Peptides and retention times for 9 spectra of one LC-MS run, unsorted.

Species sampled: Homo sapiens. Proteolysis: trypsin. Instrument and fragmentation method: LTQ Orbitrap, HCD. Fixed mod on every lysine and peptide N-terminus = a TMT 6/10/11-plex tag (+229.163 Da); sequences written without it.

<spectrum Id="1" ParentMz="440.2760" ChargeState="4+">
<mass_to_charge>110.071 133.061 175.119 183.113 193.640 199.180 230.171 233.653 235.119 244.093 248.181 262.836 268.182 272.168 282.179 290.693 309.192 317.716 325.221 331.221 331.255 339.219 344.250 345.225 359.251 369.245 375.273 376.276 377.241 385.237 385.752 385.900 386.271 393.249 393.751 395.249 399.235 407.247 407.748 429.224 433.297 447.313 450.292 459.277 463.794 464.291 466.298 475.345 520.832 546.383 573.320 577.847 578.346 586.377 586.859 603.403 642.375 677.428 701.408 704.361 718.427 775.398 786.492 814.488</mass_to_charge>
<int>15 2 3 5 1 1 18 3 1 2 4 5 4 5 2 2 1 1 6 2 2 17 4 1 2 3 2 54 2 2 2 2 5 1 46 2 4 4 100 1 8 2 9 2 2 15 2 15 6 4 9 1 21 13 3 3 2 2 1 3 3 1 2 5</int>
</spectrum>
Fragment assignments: [(376.28, "y1"), (475.35, "y2"), (603.40, "y3"), (718.43, "y4"), (386.27, "b1"), (193.64, "b1++"), (290.69, "b3++"), (677.43, "b4"), (339.22, "b4++"), (814.49, "b5"), (407.75, "b5++"), (272.17, "b5+++"), (464.29, "b6++"), (520.83, "b7++"), (578.35, "b8++"), (385.90, "b8+++"), (642.38, "b9++"), (359.25, "y1-NH3"), (586.38, "y3-NH3"), (701.41, "y4-NH3"), (463.79, "y6-H2O++"), (466.30, "b2-NH3"), (233.65, "b2-NH3++"), (282.18, "b3-NH3++"), (399.24, "b5-NH3++"), (786.49, "a5"), (235.12, "internal-PH"), (244.09, "internal-DQ"), (429.22, "internal-PPPH"), (110.07, "immonium H"), (230.17, "cleaved tag")]
Proposed sequence: RPPPHILDQVK [confident]
Recorded at 56.8 min

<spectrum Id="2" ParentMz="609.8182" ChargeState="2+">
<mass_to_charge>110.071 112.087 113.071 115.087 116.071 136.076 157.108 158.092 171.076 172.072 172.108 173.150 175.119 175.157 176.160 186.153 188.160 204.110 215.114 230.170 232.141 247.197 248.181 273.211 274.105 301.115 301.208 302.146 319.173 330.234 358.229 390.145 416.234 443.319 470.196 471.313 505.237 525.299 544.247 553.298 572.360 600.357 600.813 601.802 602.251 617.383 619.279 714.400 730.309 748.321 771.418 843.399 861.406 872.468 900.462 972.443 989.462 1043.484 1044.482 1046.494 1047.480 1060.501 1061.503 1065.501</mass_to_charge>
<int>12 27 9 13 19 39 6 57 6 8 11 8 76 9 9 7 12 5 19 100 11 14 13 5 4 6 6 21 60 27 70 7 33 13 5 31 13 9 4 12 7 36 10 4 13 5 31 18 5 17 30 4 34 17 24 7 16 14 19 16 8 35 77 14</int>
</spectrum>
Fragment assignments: [(175.12, "y1"), (232.14, "y2"), (319.17, "y3"), (505.24, "y5"), (619.28, "y6"), (748.32, "y7"), (861.41, "y8"), (358.23, "b1"), (471.31, "b2"), (600.36, "b3"), (714.40, "b4"), (771.42, "b5"), (900.46, "b6"), (157.11, "y1-H2O"), (158.09, "y1-NH3"), (215.11, "y2-NH3"), (302.15, "y3-NH3"), (602.25, "y6-NH3"), (730.31, "y7-H2O"), (843.40, "y8-H2O"), (330.23, "a1"), (443.32, "a2"), (572.36, "a3"), (872.47, "a6"), (600.81, "parent-H2O++"), (172.07, "internal-NG"), (274.11, "internal-GES"), (301.12, "internal-ENG"), (112.09, "immonium R-NH3"), (230.17, "cleaved tag")]
Proposed sequence: QIENGESGR [confident]
Recorded at 21.5 min

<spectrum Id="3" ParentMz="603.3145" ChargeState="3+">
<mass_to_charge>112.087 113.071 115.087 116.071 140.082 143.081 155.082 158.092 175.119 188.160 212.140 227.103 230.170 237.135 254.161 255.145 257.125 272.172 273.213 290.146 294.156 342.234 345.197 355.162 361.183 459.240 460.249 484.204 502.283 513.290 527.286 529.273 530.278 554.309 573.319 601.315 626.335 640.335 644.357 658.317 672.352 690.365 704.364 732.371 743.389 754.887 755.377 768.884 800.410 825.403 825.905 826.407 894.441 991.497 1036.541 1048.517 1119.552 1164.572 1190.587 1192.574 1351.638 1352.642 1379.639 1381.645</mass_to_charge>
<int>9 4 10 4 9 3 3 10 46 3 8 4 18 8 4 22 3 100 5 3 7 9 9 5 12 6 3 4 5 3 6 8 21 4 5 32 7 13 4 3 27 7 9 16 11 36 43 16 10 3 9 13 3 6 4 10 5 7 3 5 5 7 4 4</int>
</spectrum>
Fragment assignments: [(175.12, "y1"), (272.17, "y2"), (529.27, "y4"), (658.32, "y5"), (732.37, "y15++"), (345.20, "b1"), (459.24, "b3"), (530.28, "b4"), (601.32, "b5"), (672.35, "b6"), (743.39, "b7"), (800.41, "b8"), (527.29, "b10++"), (640.34, "b12++"), (704.36, "b13++"), (768.88, "b14++"), (158.09, "y1-NH3"), (254.16, "y2-H2O"), (255.15, "y2-NH3"), (894.44, "y7-NH3"), (991.50, "y8-NH3"), (1048.52, "y9-NH3"), (1119.55, "y10-NH3"), (1190.59, "y11-NH3"), (1036.54, "b10-NH3"), (502.28, "a4"), (573.32, "a5"), (644.36, "a6"), (115.09, "internal-AA-CO"), (143.08, "internal-AA"), (155.08, "internal-GP"), (227.10, "internal-PE"), (257.13, "internal-GGAA"), (355.16, "internal-PEQ"), (484.20, "internal-PEQE"), (112.09, "immonium R-NH3"), (230.17, "cleaved tag")]
Proposed sequence: DGGAAAAGPRPEQEPR [confident]
Recorded at 25.7 min

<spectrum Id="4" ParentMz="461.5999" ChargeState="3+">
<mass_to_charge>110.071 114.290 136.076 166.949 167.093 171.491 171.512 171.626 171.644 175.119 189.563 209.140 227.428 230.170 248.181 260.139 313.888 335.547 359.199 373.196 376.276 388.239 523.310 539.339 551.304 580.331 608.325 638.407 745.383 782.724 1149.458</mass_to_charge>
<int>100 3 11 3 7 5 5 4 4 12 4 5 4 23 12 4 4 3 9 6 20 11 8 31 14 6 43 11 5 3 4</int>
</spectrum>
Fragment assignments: [(376.28, "y1"), (539.34, "y2"), (638.41, "y3"), (388.24, "b2"), (551.30, "b3"), (608.33, "b4"), (745.38, "b5"), (373.20, "b5++"), (523.31, "a3"), (580.33, "a4"), (110.07, "immonium H"), (136.08, "immonium Y"), (230.17, "cleaved tag")]
Proposed sequence: GTYGHVYK [confident]
Recorded at 38.4 min

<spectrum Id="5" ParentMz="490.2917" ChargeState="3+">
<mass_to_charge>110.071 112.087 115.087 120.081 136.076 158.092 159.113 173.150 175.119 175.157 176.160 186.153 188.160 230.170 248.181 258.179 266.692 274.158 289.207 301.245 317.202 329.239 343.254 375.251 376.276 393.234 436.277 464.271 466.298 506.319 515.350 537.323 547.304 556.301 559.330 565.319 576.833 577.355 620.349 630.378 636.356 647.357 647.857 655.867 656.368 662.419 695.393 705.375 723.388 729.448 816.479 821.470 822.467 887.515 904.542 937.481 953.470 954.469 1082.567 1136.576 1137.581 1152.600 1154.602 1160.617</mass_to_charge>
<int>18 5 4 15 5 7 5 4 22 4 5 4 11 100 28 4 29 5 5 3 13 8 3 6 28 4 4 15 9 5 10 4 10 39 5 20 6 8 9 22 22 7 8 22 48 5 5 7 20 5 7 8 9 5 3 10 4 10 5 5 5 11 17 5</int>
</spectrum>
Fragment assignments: [(376.28, "y1"), (266.69, "y2++"), (904.54, "y6"), (576.83, "y8++"), (317.20, "b1"), (464.27, "b2"), (565.32, "b3"), (636.36, "b4"), (723.39, "b5"), (937.48, "b7"), (515.35, "y2-NH3"), (258.18, "y2-NH3++"), (630.38, "y3-NH3"), (729.45, "y4-NH3"), (816.48, "y5-NH3"), (887.52, "y6-NH3"), (705.38, "b5-H2O"), (289.21, "a1"), (436.28, "a2"), (537.32, "a3"), (695.39, "a5"), (112.09, "immonium R-NH3"), (120.08, "immonium F"), (230.17, "cleaved tag")]
Proposed sequence: SFTASVDRK [confident]
Recorded at 48.5 min

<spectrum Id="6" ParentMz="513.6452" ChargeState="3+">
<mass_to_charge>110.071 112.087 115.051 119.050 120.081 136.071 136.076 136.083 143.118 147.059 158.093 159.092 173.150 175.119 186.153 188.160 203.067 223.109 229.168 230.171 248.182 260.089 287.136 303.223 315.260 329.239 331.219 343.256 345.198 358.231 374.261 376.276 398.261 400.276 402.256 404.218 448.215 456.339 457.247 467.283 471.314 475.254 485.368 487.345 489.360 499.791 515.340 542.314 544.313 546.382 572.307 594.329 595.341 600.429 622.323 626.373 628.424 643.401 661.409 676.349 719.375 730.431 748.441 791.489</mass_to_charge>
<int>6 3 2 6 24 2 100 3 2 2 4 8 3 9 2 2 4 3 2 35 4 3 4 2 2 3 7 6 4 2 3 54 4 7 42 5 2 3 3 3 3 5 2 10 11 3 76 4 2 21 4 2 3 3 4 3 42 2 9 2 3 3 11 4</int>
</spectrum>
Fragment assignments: [(376.28, "y1"), (489.36, "y2"), (546.38, "y3"), (661.41, "y4"), (748.44, "y5"), (331.22, "b1"), (402.26, "b2"), (515.34, "b3"), (628.42, "b4"), (791.49, "b5"), (643.40, "y4-H2O"), (730.43, "y5-H2O"), (303.22, "a1"), (374.26, "a2"), (487.35, "a3"), (600.43, "a4"), (203.07, "internal-SD"), (260.09, "internal-SDG"), (136.08, "immonium Y"), (230.17, "cleaved tag")]
Proposed sequence: TALIYSDGLK [confident]
Recorded at 83.5 min

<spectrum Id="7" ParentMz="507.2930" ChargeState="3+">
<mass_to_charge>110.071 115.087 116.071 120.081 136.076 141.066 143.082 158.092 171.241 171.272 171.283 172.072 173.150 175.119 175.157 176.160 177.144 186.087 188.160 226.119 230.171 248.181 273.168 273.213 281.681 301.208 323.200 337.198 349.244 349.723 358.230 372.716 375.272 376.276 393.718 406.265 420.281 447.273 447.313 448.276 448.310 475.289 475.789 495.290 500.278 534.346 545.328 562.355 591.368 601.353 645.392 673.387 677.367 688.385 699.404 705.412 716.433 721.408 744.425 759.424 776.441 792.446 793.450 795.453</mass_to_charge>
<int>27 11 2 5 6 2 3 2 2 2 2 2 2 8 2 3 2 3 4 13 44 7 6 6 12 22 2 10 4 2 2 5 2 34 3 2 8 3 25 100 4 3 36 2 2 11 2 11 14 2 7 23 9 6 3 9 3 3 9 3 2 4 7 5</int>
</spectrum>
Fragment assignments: [(376.28, "y1"), (447.31, "y2"), (534.35, "y3"), (591.37, "y4"), (705.41, "y5"), (776.44, "y6"), (301.21, "b1"), (448.28, "b2"), (545.33, "b3"), (673.39, "b4"), (744.43, "b5"), (688.39, "y5-NH3"), (759.42, "y6-NH3"), (273.21, "a1"), (420.28, "a2"), (645.39, "a4"), (716.43, "a5"), (115.09, "internal-AA-CO"), (143.08, "internal-AA"), (158.09, "internal-AN-CO"), (172.07, "internal-NG"), (186.09, "internal-AN"), (226.12, "internal-PQ"), (120.08, "immonium F"), (230.17, "cleaved tag")]
Proposed sequence: AFPQAANGSAK [confident]
Recorded at 53.8 min

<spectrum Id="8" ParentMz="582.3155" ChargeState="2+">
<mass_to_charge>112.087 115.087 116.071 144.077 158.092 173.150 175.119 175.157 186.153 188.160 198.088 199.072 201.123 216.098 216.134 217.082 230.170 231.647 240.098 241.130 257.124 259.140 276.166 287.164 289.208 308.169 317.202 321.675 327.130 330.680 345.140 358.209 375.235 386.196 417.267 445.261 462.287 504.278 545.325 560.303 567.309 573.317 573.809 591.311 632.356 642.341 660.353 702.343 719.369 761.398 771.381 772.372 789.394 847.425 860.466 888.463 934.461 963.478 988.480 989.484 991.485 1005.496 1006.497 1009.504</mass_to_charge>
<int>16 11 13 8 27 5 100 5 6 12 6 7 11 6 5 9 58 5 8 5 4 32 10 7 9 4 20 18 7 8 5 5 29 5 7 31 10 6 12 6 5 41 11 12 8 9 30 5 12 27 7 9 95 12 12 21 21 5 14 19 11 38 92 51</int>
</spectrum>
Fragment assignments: [(175.12, "y1"), (276.17, "y2"), (375.24, "y3"), (504.28, "y4"), (591.31, "y5"), (719.37, "y6"), (847.43, "y7"), (317.20, "b1"), (445.26, "b2"), (573.32, "b3"), (660.35, "b4"), (789.39, "b5"), (888.46, "b6"), (158.09, "y1-NH3"), (259.14, "y2-NH3"), (358.21, "y3-NH3"), (702.34, "y6-NH3"), (642.34, "b4-H2O"), (771.38, "b5-H2O"), (772.37, "b5-NH3"), (289.21, "a1"), (417.27, "a2"), (545.33, "a3"), (632.36, "a4"), (761.40, "a5"), (860.47, "a6"), (198.09, "internal-QS-H2O"), (199.07, "internal-SE-H2O"), (201.12, "internal-VT"), (216.10, "internal-QS"), (217.08, "internal-SE"), (257.12, "internal-QQ"), (327.13, "internal-QSE-H2O"), (345.14, "internal-QSE"), (112.09, "immonium R-NH3"), (230.17, "cleaved tag")]
Proposed sequence: SQQSEVTR [confident]
Recorded at 17.1 min

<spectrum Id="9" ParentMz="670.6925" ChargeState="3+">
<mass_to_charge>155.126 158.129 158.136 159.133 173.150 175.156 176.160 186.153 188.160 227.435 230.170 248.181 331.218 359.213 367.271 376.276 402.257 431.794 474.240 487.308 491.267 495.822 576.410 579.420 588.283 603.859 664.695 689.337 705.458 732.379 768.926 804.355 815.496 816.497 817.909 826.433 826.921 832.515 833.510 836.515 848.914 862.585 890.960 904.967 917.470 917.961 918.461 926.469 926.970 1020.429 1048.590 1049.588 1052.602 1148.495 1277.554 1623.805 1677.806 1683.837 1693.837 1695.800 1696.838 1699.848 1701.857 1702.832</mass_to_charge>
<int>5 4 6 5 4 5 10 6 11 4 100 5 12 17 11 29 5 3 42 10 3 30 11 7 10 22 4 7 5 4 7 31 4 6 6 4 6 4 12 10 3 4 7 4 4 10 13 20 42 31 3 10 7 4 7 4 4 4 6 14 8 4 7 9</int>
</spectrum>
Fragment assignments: [(376.28, "y1"), (367.27, "y2++"), (862.59, "y3"), (431.79, "y3++"), (495.82, "y4++"), (603.86, "y6++"), (768.93, "y9++"), (826.43, "y10++"), (359.21, "b1"), (474.24, "b2"), (588.28, "b3"), (689.34, "b4"), (804.36, "b5"), (1020.43, "b7"), (1148.50, "b8"), (1277.55, "b9"), (817.91, "b10++"), (487.31, "y4-NH3++"), (331.22, "a1"), (664.70, "parent-H2O+++"), (230.17, "cleaved tag")]
Proposed sequence: EDNTDTDQEKK [confident]
Recorded at 31.1 min